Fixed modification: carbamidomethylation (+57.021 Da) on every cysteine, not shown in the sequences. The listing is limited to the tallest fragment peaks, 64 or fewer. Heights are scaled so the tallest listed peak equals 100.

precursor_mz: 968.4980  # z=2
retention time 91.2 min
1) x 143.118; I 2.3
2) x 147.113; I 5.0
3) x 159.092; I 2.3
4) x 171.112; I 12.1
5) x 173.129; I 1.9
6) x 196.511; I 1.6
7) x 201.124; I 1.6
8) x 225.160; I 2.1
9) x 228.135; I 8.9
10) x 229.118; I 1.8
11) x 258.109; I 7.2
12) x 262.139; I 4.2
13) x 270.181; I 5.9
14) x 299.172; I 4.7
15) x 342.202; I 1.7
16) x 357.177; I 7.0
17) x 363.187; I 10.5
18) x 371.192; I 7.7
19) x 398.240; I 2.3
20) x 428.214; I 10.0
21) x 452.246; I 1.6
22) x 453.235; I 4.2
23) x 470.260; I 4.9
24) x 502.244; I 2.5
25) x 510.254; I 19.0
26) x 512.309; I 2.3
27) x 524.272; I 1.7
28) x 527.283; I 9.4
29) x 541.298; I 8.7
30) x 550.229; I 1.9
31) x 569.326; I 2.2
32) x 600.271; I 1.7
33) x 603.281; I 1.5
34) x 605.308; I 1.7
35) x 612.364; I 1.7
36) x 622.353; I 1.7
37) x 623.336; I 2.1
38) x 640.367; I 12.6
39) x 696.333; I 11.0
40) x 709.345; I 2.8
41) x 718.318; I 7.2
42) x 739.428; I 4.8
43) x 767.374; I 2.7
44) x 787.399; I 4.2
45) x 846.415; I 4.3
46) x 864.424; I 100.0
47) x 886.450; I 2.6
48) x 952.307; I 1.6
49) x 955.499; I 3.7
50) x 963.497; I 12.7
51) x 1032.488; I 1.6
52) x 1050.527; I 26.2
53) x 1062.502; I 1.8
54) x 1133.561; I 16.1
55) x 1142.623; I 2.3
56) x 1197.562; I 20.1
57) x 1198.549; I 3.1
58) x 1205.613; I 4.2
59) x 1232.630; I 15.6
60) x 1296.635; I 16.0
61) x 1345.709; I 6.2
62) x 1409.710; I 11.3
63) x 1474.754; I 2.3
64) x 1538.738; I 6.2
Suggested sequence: VAVQELVM(ox)SVPAWFTDK
Estimated probability: 0.99
Mass error: +0.1 ppm
Intensity explained: 87%
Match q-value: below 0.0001
Precursor neutral mass: 1934.981 Da
Ion assignments: y1+ (147.113); y2+ (262.139); y3+ (363.187); y4+ (510.254); y5+ (696.333); y6+ (767.374); y7+ (864.424); y8+ (963.497); y9+ (1050.527); y10+ (1197.562); y11+ (1296.635); y12+ (1409.710); y13+ (1538.738); b2+ (171.112); b3+ (270.181); b4+ (398.240); b5+ (527.283); b6+ (640.367); b7+ (739.428); y7-H2O+ (846.415); y10-CH4SO+ (1133.561); y11-CH4SO+ (1232.630); y12-CH4SO+ (1345.709); y13-CH4SO+ (1474.754); b6-H2O+ (622.353); b6-NH3+ (623.336); b9-H2O+ (955.499); a2+ (143.118); internal VQ (228.135); internal QE (258.109); internal AVQ (299.172); internal ELV (342.202); internal VQE (357.177); internal QEL (371.192); internal AVQE (428.214); internal VQEL (470.260); internal PAWF (502.244); internal WFTD (550.229); internal PAWFTD (718.318); immonium W (159.092)

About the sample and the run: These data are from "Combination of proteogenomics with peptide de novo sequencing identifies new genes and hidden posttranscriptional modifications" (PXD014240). Organism: Sordaria macrospora. The sample: strain: R19027 (wild type); genotype: wild type; genome: PRJNA391581; material: mycelium; time: 7 days; medium: BMM liquid medium; method: trypsin digestion, pH 8. The enzyme used for digestion was trypsin.